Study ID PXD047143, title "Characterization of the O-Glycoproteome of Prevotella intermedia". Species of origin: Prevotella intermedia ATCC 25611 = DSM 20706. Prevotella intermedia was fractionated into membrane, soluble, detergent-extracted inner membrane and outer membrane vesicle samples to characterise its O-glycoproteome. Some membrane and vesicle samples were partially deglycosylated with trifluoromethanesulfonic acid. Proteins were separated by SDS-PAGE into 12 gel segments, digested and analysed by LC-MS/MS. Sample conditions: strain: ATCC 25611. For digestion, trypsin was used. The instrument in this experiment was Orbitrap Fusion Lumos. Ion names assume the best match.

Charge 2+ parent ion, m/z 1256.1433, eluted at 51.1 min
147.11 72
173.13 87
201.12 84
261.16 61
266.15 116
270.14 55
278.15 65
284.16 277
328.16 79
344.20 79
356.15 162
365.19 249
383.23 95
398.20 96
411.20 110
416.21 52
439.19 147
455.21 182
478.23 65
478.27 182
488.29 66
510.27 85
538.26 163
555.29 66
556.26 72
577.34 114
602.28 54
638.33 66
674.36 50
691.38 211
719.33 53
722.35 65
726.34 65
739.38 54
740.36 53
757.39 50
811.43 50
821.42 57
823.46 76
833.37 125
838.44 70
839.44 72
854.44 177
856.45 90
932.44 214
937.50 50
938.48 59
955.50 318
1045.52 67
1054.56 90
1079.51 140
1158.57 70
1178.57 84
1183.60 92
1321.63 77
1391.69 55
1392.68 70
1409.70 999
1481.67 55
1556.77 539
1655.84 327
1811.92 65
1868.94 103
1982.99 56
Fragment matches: y1 at 147.11; y2 at 278.15; y3 at 365.19; y4 at 478.27; y5 at 577.34; y6 at 691.38; y7 at 854.44; y8 at 955.50; y9 at 1054.56; y10 at 1183.60; y12 at 1409.70; y14 at 1655.84; y16 at 1811.92; y17 at 1868.94; y18 at 1982.99; b2 at 201.12; b9 at 757.39; b10 at 856.45; y6-NH3 at 674.36; y12-H2O at 1391.69; y12-NH3 at 1392.68; b3-H2O at 284.16; b4-H2O at 383.23; b9-H2O at 739.38; b9-NH3 at 740.36; b10-H2O at 838.44; b11-H2O at 937.50; a2 at 173.13; internal NGGV at 328.16; internal VFP at 344.20; internal PEE at 356.15; internal PEEV at 455.21; internal VTYN at 478.23; internal PEEVT at 556.26; internal PEEVTY at 719.33; b10-H2O 13C at 839.44
Candidate sequences:
  ISTVGANGGVVFPEEVTYNVISMK (confidence 60%)
  ISTVGANGGVVFPEEVTYNVIAM(+15.99)K (confidence 35%)
The evidence is split between these peptides.
Measured neutral mass: 2510.272 Da